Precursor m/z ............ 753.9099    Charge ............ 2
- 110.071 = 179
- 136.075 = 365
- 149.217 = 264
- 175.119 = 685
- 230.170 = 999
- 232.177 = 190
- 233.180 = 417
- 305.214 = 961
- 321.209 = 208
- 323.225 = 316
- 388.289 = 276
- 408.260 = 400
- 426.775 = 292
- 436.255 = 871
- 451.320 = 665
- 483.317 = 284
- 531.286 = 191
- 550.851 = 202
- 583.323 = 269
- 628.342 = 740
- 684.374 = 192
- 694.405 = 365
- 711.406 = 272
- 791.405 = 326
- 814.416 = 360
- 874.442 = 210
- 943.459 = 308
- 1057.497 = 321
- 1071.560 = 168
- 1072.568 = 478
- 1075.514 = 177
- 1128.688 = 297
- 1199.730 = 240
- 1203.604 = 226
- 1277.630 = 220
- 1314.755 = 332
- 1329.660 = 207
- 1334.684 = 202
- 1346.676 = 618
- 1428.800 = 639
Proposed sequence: (tmtpro)-MFTEENK(tmtpro), probability 0.98
Calculated mass: 1505.8045 Da; Matched intensity: 26%; Cleavages seen: 5 of 6; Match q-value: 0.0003; Protein match: Geranylgeranyl pyrophosphate synthase (Ggps1, Q9WTN0); Location: 294-300; Species: Mus musculus; Neutral mass: 1505.805 Da; Order not fixed by the main ion series: E5-N6
Peak identities:
- 110.071 = 179 "?"
- 136.075 = 365 "?"
- 149.217 = 264 "?"
- 175.119 = 685 "?"
- 230.170 = 999 "?"
- 232.177 = 190 "?"
- 233.180 = 417 "?"
- 305.214 = 961 "intact tag"
- 321.209 = 208 "?"
- 323.225 = 316 "?"
- 388.289 = 276 "?"
- 408.260 = 400 "a1"
- 426.775 = 292 "?"
- 436.255 = 871 "b1"
- 451.320 = 665 "y1"
- 483.317 = 284 "?"
- 531.286 = 191 "?"
- 550.851 = 202 "?"
- 583.323 = 269 "b2"
- 628.342 = 740 "?"
- 684.374 = 192 "b3"
- 694.405 = 365 "y3"
- 711.406 = 272 "?"
- 791.405 = 326 "?"
- 814.416 = 360 "?"
- 874.442 = 210 "?"
- 943.459 = 308 "?"
- 1057.497 = 321 "?"
- 1071.560 = 168 "y6"
- 1072.568 = 478 "?"
- 1075.514 = 177 "?"
- 1128.688 = 297 "?"
- 1199.730 = 240 "?"
- 1203.604 = 226 "?"
- 1277.630 = 220 "?"
- 1314.755 = 332 "?"
- 1329.660 = 207 "?"
- 1334.684 = 202 "?"
- 1346.676 = 618 "?"
- 1428.800 = 639 "?"

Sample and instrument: Organism(s): Mus musculus. The sample: strain: C57BL/6J; genotype: wild type; mixed in run: ages 6, 15, 24 and 30 months. Enzymatic digestion was performed using trypsin. Instrument for these spectra: Orbitrap Fusion Lumos.